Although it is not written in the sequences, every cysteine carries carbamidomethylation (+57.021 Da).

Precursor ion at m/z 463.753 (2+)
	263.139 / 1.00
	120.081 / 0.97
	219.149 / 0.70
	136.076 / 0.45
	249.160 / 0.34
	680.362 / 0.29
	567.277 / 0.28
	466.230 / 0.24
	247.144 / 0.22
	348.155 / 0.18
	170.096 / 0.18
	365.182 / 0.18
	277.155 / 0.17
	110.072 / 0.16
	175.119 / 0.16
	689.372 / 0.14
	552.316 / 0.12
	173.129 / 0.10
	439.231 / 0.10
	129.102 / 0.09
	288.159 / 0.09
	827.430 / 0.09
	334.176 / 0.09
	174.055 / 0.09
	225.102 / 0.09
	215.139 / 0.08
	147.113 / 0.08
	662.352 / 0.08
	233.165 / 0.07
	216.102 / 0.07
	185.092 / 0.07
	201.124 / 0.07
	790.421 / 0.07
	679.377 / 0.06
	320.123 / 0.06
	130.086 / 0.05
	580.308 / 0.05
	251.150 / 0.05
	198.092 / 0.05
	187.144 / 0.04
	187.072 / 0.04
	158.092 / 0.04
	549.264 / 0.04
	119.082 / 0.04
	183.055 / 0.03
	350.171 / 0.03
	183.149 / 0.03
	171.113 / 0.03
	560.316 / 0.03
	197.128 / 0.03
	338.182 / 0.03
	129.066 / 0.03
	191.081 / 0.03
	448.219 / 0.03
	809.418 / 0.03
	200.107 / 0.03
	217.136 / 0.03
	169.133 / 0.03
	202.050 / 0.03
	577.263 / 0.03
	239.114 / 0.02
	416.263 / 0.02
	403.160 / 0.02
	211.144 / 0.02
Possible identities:
  VFLTTW(diox)K (confidence 0.90)
Modifications: dioxidation on W6
Formula: C45H67N9O12
Monoisotopic mass: 925.4909 Da
Observed mass: 925.491 Da
Order taken from the database: none
Peaks accounted for: 120.081 (imm(F)); 129.102 (y1-H2O); 130.086 (y1-NH3); 147.113 (y1); 187.144 (int(LT-CO)); 197.128 (int(LT-H2O)); 215.139 (int(LT)); 219.149 (a2); 247.144 (b2); 320.123 (int(TW(diox))); 348.155 (y2-NH3); 365.182 (y2); 448.219 (y3-H2O); 466.230 (y3); 549.264 (y4-H2O); 567.277 (y4); 662.352 (y5-H2O); 680.362 (y5); 809.418 (y6-H2O); 827.430 (y6)

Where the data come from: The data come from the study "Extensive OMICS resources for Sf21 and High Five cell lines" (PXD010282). The study covers Spodoptera frugiperda and Trichoplusia ni. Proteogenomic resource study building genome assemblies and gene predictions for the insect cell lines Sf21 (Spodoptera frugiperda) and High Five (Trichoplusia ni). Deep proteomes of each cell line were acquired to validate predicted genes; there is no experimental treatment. Sample details: strain: Sf21; material: cells; extract: tryptic peptides, high pH reversed-phase prefractionated; method: MaxQuant Andromeda peak list, HCD FTMS. The protein sample was treated with trypsin for digestion. Fragments with a clear isotope pattern were recalculated as singly charged ions.